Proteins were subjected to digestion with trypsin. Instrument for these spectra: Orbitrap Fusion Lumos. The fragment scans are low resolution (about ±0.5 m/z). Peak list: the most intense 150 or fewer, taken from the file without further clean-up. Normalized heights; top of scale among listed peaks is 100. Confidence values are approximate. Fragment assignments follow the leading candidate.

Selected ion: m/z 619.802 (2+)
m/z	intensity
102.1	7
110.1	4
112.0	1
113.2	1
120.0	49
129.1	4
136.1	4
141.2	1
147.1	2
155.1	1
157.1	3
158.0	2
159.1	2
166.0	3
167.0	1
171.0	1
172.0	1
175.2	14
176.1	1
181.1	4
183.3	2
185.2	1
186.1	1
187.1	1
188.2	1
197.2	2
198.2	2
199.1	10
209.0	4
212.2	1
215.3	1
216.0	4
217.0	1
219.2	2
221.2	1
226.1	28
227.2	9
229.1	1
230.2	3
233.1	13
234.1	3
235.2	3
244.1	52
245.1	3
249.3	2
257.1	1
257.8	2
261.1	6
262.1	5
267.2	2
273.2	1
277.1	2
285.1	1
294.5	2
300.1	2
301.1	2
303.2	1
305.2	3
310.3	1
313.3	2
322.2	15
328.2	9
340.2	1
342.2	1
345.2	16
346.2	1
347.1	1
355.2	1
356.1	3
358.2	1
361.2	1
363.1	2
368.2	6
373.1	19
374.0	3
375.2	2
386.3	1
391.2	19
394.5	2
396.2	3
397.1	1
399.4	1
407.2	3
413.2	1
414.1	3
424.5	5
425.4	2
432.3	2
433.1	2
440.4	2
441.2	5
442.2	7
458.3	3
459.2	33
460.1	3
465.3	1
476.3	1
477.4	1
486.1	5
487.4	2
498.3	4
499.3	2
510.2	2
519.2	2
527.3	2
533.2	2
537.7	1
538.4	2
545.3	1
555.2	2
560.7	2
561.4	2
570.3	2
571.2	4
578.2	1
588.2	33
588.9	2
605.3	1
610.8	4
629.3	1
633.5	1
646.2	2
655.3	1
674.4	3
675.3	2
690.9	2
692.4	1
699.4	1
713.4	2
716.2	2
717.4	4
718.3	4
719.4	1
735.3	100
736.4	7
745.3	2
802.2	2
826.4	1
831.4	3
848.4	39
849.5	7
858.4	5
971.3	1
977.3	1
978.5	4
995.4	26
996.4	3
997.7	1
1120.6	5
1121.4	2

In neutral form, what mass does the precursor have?
Computed: 1237.589 Da. Method: (m/z − 1.00728) × 2.

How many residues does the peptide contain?
9 residues long.

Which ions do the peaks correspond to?
175.2 = y1, 322.2 = y2, 459.2 = y3, 588.2 = y4, 735.3 = y5, 368.2 = y5^2+, 848.4 = y6, 995.4 = y7, 498.3 = y7^2+, 555.2 = y8^2+, 244.1 = b2, 391.2 = b3, 157.1 = y1-H2O, 305.2 = y2-NH3, 441.2 = y3-H2O, 442.2 = y3-NH3, 570.3 = y4-H2O, 717.4 = y5-H2O, 718.3 = y5-NH3, 831.4 = y6-NH3, 978.5 = y7-NH3, 226.1 = b2-H2O, 373.1 = b3-H2O, 102.1 = a1, 216.0 = a2, 363.1 = a3, 110.1 = imm. H, 120.0 = imm. F, 460.1 = y3 13C, 719.4 = y5-NH3 13C, 736.4 = y5 13C, 849.5 = y6 13C, 996.4 = y7 13C

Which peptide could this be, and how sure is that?
#1 ENFLFEHFR (99%)

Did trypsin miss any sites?
No, none.

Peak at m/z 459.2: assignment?
At m/z 459.2 the ion is y3, which denotes the last 3 residues (HFR), charge 1+.

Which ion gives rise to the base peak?
m/z 735.3 is assigned as y5, that is, the last 5 residues (FEHFR), charge 1+.